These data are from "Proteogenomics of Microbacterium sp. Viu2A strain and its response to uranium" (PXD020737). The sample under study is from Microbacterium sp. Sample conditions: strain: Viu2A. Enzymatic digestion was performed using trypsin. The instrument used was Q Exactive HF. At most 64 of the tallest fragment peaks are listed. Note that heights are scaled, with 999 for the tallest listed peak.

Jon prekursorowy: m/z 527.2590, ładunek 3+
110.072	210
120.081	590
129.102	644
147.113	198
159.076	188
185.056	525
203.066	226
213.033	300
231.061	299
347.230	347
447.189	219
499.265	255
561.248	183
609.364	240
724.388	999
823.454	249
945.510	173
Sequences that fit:
1. DAM(+15.99)KFPDFIHSQK [low]
Neutral mass: 1578.755 Da
Interpreted peaks:
110.072,immonium H
120.081,immonium F
129.102,y1-H2O
147.113,y1
159.076,a2
499.265,y4
Likely also present: DDVDYVSIK, 2+, precursor 527.26. Ions: b2 231.061, y3 347.230, y5 609.364, y6 724.388, y7 823.454